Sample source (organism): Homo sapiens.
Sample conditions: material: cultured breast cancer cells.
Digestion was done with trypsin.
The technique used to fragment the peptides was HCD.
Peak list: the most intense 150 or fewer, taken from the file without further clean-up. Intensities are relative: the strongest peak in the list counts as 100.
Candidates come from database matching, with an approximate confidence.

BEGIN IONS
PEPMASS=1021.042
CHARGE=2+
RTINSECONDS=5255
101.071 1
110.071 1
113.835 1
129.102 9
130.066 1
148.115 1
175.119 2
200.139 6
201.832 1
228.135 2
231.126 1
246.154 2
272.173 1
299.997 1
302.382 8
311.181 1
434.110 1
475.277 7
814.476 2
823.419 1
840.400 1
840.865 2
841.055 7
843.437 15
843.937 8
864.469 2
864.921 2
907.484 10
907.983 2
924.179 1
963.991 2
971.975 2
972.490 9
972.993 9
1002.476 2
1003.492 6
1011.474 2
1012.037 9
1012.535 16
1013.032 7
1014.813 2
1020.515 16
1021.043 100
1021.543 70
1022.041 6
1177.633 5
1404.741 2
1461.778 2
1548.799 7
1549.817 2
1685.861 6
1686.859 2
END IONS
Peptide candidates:
* NIKHSGNITFDEIVNIAR 0.99
Mods: none
Elemental formula: C89H145N27O28
Source protein: Large ribosomal subunit protein uL11 (RPL12, P30050)
Measured neutral mass: 2040.069 Da
Order not fixed by the main ion series: N1-I2, N7-I8, T9-D11, E12-I16
Annotated peaks: y1 at 175.119, y2 at 246.154, y7 at 814.476, y10 at 1177.633, y12 at 1404.741, y13 at 1461.778, y14 at 1548.799, y15 at 1685.861, y15²⁺ at 843.437, y16²⁺ at 907.484, b2 at 228.135, b8 at 864.469, b4-H2O at 475.277, a2 at 200.139, precursor-H2O²⁺ at 1012.037, precursor-NH3²⁺ at 1012.535, precursor²⁺ at 1021.043, Imm-H at 110.071, y15²⁺ iso1 at 843.937, y16²⁺ iso1 at 907.983, precursor-NH3²⁺ iso1 at 1013.032, precursor²⁺ iso1 at 1021.543, precursor²⁺ iso2 at 1022.041, y15 iso1 at 1686.859